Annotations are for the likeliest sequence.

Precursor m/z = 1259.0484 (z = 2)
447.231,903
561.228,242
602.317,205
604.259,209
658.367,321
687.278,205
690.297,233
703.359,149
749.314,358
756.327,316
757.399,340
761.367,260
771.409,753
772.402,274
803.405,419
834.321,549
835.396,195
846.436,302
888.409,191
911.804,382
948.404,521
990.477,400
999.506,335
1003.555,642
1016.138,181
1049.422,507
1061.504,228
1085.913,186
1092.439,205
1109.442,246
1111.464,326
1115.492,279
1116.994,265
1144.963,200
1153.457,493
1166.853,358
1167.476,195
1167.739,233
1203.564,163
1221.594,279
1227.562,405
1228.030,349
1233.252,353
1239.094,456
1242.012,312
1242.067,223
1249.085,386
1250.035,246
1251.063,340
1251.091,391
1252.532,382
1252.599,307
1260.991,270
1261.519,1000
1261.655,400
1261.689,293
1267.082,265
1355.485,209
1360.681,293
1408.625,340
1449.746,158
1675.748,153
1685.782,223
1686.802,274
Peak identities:
  447.231 y4
  771.409 y7 +NPI
  999.506 y9 +VE
  604.259 b5
  834.321 b7 +DD
  948.404 y16-18^2+
  1092.439 b9-18
  1250.035 p-18^2+
Peptide candidates:
#1 VLM(+15.99)EDDDLYSC(+71.04)M(+15.99)VENPISQGR (0.90)
Elemental formula: C103H165N27O40S3
Calculated mass: 2516.0869 Da
Mass error: -1.9 ppm
Share of listed intensity explained: 18%
Source protein: Hepatic and glial cell adhesion molecule (HEPACAM, Q14CZ8)
Residues: 207-227

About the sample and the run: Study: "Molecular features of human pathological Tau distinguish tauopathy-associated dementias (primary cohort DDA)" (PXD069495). organism=Homo sapiens. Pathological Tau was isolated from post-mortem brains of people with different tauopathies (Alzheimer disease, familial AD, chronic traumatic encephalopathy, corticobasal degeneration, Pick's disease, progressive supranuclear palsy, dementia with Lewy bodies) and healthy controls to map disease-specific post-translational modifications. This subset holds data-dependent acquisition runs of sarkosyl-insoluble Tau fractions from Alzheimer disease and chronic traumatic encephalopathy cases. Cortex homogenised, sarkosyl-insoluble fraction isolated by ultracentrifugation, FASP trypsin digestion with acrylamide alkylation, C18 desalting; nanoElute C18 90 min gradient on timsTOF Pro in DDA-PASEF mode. Sample details: material: cerebral cortex; clinical group: chronic traumatic encephalopathy; extract: sarkosyl-insoluble fraction. The digest was prepared with trypsin. Spectra from timsTOF Pro.